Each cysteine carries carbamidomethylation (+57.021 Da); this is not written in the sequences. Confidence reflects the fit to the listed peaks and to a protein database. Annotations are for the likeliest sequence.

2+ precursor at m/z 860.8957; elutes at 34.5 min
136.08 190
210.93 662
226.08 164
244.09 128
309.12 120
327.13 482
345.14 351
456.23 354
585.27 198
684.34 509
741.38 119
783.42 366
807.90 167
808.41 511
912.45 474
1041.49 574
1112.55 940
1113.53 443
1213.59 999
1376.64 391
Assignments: {"456.23": "y4", "585.27": "y5 +E", "684.34": "y6 +V", "783.42": "y7 +V", "912.45": "y8 +E", "1041.49": "y9 +E", "1112.55": "y10 +A", "1213.59": "y11 +T", "1376.64": "y12 +Y", "244.09": "b2 +EN", "345.14": "b3 +T", "226.08": "b2-18", "327.13": "b3-18", "136.08": "immonium Y"}
Interpretation: ENTYTAEEVVESGHR
Confidence: 0.99
Molecular formula: C71H109N21O29
Monoisotopic mass: 1719.7700 Da
Backbone bonds with an ion: 10 of 14
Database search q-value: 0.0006
Protein: DUF1134 domain-containing protein (BruAb1_1583, Q57BS6)
Location: 38-52
Neutral mass: 1719.777 Da
Residues the ladder does not order: E1-N2, S12-R15

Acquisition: Taxonomy: Brucella abortus. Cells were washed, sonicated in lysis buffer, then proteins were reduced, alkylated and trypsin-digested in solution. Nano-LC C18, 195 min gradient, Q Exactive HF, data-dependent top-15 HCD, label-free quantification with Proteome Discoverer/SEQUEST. Experimental condition: strain: 104-M; material: cells. Peptides were generated by digestion with trypsin.